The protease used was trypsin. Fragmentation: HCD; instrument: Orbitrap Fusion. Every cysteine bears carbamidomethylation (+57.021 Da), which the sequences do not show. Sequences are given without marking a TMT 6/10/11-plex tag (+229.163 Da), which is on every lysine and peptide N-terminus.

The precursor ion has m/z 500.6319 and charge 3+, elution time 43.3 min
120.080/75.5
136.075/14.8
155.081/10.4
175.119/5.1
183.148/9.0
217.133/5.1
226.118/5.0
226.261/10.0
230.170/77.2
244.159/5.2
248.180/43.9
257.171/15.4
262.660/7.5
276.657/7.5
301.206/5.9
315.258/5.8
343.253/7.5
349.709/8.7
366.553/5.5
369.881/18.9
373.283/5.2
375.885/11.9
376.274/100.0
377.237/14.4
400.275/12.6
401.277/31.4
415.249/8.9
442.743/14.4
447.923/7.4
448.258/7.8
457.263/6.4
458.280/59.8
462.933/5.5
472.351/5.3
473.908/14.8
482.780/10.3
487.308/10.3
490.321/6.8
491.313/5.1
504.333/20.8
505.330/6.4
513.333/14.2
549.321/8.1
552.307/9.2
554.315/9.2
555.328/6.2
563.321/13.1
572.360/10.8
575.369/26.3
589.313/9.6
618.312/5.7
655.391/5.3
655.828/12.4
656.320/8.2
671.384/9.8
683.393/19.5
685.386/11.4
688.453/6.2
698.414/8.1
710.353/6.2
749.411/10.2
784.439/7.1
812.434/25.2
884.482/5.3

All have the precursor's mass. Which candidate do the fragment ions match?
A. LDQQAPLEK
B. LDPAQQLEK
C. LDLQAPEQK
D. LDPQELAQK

Answer: D, LDPQELAQK.

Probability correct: 99%
Assignments: {"230.170": "cleaved tag", "244.159": "y2-NH3^2", "315.258": "a1", "343.253": "b1", "376.274": "y1", "458.280": "b2", "487.308": "y2-NH3", "504.333": "y2", "555.328": "b3", "575.369": "y3", "683.393": "b4", "688.453": "y4", "784.439": "a5", "812.434": "b5"}